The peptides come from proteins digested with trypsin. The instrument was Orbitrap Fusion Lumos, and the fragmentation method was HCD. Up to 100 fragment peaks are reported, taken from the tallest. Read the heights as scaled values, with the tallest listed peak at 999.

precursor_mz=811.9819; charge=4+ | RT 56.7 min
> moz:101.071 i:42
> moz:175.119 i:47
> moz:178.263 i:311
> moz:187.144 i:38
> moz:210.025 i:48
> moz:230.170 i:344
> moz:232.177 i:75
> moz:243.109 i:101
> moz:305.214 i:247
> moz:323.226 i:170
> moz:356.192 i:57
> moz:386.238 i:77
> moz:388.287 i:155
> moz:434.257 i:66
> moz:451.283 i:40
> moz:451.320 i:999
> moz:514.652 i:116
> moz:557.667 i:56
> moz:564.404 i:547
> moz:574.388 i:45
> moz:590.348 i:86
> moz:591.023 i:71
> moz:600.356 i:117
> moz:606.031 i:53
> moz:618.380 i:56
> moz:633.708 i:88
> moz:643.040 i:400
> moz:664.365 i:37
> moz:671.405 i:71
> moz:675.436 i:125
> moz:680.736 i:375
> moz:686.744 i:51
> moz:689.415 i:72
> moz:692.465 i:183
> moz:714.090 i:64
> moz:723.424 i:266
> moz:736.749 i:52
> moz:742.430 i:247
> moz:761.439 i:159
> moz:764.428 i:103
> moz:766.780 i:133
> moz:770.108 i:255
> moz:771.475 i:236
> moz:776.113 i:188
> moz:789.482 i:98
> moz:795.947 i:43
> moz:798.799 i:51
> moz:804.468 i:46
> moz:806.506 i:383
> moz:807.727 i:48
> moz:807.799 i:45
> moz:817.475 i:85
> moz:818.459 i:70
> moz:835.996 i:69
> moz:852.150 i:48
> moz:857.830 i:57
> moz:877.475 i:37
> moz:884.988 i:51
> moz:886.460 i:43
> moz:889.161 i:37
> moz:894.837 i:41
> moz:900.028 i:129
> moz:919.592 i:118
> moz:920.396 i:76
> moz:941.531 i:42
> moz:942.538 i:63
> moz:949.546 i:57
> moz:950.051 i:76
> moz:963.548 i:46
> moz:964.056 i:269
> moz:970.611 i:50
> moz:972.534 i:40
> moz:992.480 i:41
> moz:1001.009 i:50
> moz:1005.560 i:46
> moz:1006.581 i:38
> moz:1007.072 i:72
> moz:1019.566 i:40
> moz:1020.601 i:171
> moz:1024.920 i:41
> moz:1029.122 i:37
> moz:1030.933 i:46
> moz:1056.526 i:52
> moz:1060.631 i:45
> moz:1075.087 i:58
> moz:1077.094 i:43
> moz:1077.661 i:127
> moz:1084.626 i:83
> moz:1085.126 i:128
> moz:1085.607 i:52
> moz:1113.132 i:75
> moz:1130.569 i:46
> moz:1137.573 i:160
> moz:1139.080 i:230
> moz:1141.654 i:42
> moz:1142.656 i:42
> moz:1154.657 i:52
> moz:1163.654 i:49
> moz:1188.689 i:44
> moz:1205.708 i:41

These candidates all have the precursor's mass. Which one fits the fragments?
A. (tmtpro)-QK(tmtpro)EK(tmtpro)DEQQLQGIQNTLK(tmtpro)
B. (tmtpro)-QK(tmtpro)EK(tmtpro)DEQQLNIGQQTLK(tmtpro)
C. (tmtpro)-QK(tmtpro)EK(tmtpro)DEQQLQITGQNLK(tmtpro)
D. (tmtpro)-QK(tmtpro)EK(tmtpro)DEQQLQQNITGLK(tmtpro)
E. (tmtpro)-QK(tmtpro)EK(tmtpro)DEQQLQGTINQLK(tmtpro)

E, sequence (tmtpro)-QK(tmtpro)EK(tmtpro)DEQQLQGTINQLK(tmtpro). Matched b and y fragment ions: 18 for A, 13 for B, 17 for C, 16 for D and 23 for E.

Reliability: near certain
Interpreted peaks: 101.071 -> imm. Q | 243.109 -> NQ internal | 305.214 -> cleaved tag | 356.192 -> INQ internal | 451.320 -> y1 | 514.652 -> b5^3 | 557.667 -> b6^3 | 564.404 -> y2 | 600.356 -> b7^3 | 643.040 -> b8^3 | 675.436 -> y3-17 | 680.736 -> b9^3 | 692.465 -> y3 | 723.424 -> b10^3 | 742.430 -> b11^3 | 771.475 -> b5^2 | 776.113 -> b12^3 | 789.482 -> y4-17 | 806.506 -> y4 | 807.727 -> p-17^4 | 835.996 -> b6^2 | 900.028 -> b7^2 | 919.592 -> y5 | 964.056 -> b8^2 | 1020.601 -> b9^2 | 1060.631 -> y7-17 | 1077.661 -> y7 | 1084.626 -> b10^2 | 1085.126 -> b10^2 M+1 | 1113.132 -> b11^2 | 1154.657 -> b12-18^2 | 1163.654 -> b12^2 | 1188.689 -> y8-17 | 1205.708 -> y8